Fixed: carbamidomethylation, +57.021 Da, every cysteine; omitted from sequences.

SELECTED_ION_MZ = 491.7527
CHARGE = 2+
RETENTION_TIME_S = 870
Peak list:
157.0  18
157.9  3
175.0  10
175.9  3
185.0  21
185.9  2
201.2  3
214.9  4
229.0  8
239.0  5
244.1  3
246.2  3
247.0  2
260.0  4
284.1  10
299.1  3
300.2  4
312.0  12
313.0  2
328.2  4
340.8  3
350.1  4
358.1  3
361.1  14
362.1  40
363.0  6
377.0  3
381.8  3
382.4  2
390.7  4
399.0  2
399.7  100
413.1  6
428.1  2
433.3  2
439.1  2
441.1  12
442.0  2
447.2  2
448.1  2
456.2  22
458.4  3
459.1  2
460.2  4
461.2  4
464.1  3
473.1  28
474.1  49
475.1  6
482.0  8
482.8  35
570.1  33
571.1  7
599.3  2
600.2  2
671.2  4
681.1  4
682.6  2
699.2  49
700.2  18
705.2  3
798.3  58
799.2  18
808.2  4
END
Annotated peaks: y1-H2O or a2 (157.0), y1 (175.0), b2 (185.0), b3 (284.1), y2 (312.0), y6²⁺ (399.7), b4 (413.1), y3 (441.1), y3 iso1 (442.0), y7²⁺ (456.2), parent-H2O²⁺ (482.8), y4 (570.1), y4 iso1 (571.1), b6 (671.2), y5-H2O (681.1), y5 (699.2), y5 iso1 (700.2), y6 (798.3), y6 iso1 (799.2), b7 (808.2)
Potential peptides: {"AIVEEEHR": 0.99}
Formula: C41H67N13O15; Monoisotopic mass: 981.4880 Da; Share of listed intensity explained: 63%; Bond coverage: 7 of 7; Protein's organism: Escherichia coli; Order not fixed by the main ion series: none

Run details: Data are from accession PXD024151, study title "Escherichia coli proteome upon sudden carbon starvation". The biological material was derived from Escherichia coli. Sample conditions: material: cells. Enzymatic digestion was performed using trypsin. Spectra were recorded on LTQ Orbitrap Elite using CID fragmentation. Fragments were measured at unit resolution, so match them within 0.5 m/z.